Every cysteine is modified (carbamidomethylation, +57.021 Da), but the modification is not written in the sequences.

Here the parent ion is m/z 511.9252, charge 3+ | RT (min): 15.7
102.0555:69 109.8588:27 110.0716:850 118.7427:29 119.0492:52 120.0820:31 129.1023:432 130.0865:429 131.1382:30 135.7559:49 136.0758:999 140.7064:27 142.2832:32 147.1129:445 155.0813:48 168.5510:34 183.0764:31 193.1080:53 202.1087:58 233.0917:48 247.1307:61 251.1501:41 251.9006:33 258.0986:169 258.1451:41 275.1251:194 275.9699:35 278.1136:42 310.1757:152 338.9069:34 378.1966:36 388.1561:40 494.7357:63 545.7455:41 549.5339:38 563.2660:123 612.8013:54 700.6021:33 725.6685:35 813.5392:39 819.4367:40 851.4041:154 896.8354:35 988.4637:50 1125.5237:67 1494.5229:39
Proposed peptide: HHMGTRYIEVYK [0.90]
PTMs: none
Calculated monoisotopic mass: 1532.7558 Da
Intensity explained: 72%
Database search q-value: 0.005
Precursor neutral mass: 1532.754 Da
Order not fixed by the main ion series: M3-E9
Peak identities: imm Y at 136.0758, imm H at 110.0716, y1 at 147.1129, y1-H2O at 129.1023, y1-NH3 at 130.0865, b2 at 275.1251, y2 at 310.1757, b9++ at 563.2660, imm E at 102.0555, b9 at 1125.5237, a2 at 247.1307, b10++ at 612.8013, b3-H2O at 388.1561

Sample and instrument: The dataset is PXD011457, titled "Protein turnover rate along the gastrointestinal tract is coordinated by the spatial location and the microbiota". Species of origin: Mus musculus. Enzymatic digestion was performed using trypsin. Fragment ions were generated by HCD.